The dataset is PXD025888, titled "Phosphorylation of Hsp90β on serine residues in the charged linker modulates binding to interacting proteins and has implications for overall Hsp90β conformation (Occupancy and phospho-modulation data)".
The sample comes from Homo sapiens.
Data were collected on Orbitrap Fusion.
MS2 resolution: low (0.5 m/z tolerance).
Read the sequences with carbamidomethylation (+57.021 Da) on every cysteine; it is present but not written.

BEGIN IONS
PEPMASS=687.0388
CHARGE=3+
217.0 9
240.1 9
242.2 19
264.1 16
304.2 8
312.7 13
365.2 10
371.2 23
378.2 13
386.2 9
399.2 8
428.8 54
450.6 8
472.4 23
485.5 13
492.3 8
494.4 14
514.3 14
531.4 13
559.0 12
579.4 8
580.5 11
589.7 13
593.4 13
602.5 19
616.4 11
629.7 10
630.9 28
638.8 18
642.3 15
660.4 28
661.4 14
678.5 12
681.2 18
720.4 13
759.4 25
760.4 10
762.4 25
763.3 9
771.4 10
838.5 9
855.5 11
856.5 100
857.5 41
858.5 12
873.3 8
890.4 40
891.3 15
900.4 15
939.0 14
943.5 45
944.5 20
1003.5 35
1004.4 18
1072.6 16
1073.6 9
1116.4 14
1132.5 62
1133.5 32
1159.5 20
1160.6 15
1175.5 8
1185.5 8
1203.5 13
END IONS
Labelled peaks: 365.2 -> y3+, 531.4 -> y4+, 660.4 -> y5+, 759.4 -> y6+, 856.5 -> y7+, 428.8 -> y7++, 943.5 -> y8+, 472.4 -> y8++, 1072.6 -> y9+, 1159.5 -> y10+, 580.5 -> y10++, 264.1 -> b2+, 378.2 -> b3+, 771.4 -> b6+, 386.2 -> b6++, 900.4 -> b7+, 494.4 -> b8++, 1116.4 -> b9+, 559.0 -> b9++, 1203.5 -> b10+, 602.5 -> b10++, 838.5 -> y7-H2O+, 1185.5 -> b10-H2O+, 514.3 -> b4+ or y4-NH3+, 593.4 -> b10-H2O++ or y15-H2O+++, 642.3 -> b5+ or y5-H2O+, 681.2 -> precursor-H2O+++, 661.4 -> y5+ 13C, 760.4 -> y6+ 13C, 857.5 -> y7+ 13C, 944.5 -> y8+ 13C, 1073.6 -> y9+ 13C, 1160.6 -> y10+ 13C
Peptide: R(+10.01)PNK(+8.01)QEESESPVER(+10.01)PLK(+8.01)
P(correct): 99%
Not ruled out: n/a
Formula: C61[13C]24H143N15[15N]12O30 | Calculated mass: 2058.0944 Da | Mass error: +0.1 ppm | Share of listed intensity explained: 56% | Taxon: Homo sapiens | Measured neutral mass: 2058.095 Da | Order not shown by the fragments: R1-P2, K4-E6, P15-K17